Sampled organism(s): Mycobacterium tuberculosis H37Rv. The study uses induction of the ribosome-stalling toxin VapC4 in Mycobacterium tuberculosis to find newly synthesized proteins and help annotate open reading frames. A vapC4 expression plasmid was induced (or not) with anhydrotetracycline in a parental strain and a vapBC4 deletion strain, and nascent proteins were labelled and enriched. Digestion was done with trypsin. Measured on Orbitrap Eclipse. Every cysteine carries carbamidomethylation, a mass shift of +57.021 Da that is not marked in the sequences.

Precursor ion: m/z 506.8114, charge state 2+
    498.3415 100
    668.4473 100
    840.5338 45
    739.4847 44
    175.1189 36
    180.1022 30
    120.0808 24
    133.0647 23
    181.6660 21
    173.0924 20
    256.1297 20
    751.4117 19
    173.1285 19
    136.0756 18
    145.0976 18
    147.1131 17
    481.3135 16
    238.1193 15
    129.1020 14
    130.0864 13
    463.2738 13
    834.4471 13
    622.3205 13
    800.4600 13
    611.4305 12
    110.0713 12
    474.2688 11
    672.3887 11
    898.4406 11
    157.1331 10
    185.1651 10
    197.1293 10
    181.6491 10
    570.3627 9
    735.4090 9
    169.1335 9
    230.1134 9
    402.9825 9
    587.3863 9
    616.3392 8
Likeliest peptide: ATTAGIPLLR, probability 0.99
Modifications: none; Precursor mass error: +0.6 ppm; Matched intensity: 51%; Bonds covered: 6 of 9; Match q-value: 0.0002; Source protein: HTH-type transcriptional regulator LysG (lysG, P9WMF5); Position in protein: 61-70; Protein's organism: Mycobacterium tuberculosis; Neutral mass: 1011.608 Da; Order not fixed by the main ion series: A1-T2, P7-L9
Peak annotations:
145.0976,a_2+
173.0924,b_2+
175.1189,y_1+
230.1134,TAG internal
256.1297,b_3-H2O+
481.3135,y_4-NH3+
498.3415,y_4+
611.4305,y_5+
668.4473,y_6+
739.4847,y_7+
840.5338,y_8+